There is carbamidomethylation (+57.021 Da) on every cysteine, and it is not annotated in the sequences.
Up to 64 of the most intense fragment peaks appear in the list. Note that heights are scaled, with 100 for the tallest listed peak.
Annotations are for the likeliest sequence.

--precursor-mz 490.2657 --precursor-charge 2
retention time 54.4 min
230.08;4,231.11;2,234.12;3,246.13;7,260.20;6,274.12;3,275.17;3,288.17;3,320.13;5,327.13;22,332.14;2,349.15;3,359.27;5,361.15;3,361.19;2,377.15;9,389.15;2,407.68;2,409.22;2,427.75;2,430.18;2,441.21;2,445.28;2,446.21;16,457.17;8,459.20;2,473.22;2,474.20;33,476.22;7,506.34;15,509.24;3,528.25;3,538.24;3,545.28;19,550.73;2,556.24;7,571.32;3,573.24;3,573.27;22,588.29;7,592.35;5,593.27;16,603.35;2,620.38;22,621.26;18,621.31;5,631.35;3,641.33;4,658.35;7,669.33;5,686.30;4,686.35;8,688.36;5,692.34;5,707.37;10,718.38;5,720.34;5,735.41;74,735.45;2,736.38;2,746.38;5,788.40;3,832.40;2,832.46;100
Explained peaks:
260.20 y2 +LK
359.27 y3 +V
506.34 y4 +F
620.38 y5 +N
735.41 y6 +D
832.46 y7 +P
474.20 b4
621.26 b5 +F
720.34 b6 +V
603.35 y5-NH3
718.38 y6-NH3
457.17 b4-NH3
446.21 a4
593.27 a5
692.34 a6
230.08 internal DN
327.13 internal PDN
361.19 internal NFV
377.15 internal DNF
476.22 internal DNFV
573.27 internal PDNFV
686.35 internal PDNFVL
Match: FPDNFVLK
Probability: 0.99
Modifications: none
Formula: C48H70N10O12
Explained intensity: 71%
Cleavages seen: 6 of 7
Order not fixed by the main ion series: L7-K8

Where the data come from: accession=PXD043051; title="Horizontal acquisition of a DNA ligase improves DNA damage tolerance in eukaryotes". Sample species: Adineta vaga. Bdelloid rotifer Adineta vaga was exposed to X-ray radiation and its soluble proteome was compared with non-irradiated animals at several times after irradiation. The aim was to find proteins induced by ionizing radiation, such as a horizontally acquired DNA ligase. Experimental condition: material: whole animal soluble protein extract. Digestion protease: trypsin. MS/MS acquired on timsTOF Pro.